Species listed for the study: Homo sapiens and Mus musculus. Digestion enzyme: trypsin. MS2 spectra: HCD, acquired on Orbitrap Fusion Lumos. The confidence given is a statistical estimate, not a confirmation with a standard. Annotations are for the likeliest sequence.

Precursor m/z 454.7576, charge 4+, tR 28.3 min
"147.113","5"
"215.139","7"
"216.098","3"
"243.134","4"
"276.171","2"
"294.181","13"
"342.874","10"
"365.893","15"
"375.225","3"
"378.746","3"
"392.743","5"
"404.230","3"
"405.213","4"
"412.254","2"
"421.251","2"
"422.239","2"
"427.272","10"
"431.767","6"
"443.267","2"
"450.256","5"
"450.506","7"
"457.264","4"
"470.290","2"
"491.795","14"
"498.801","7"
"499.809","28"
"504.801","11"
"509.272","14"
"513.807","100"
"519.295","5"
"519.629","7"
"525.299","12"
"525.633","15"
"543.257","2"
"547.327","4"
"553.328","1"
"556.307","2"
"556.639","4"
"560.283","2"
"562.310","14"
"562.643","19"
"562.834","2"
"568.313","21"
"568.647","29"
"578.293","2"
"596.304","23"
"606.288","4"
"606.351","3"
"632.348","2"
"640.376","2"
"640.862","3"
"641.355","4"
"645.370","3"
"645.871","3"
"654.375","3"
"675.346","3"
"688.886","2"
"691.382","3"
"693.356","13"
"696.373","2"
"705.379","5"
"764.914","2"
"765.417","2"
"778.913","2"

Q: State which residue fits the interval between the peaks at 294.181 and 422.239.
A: Delta = 128.058; match: glutamine (Q) (residue mass 128.059).

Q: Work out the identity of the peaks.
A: b9²⁺ 513.807, y15³⁺ M+1 568.647, y5 596.304, y15³⁺ 568.313, y14³⁺ M+1 525.633, y4 509.272, y2 294.181, y6 693.356, y14³⁺ 525.299, b9-H2O²⁺ 504.801, b9³⁺ 342.874, a2 215.139, prec-NH3⁴⁺ 450.506, y1 147.113, prec-H2O⁴⁺ 450.256, y3-NH3 405.213, b2 243.134, b12-H2O²⁺ M+1 645.871, b12-H2O²⁺ 645.370, b10³⁺ 375.225, y6-H2O 675.346, b12²⁺ 654.375, int. SQ 216.098, y3-H2O 404.230, b8²⁺ 470.290, y5-H2O 578.293, y3 422.239, y2-H2O 276.171, b13-H2O²⁺ 688.886, b10-H2O²⁺ 553.328

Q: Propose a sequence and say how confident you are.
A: LEVRVVRSSPPSSQFK - secure

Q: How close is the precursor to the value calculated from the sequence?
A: Theoretical m/z = 454.7573, thus error = +0.6 ppm.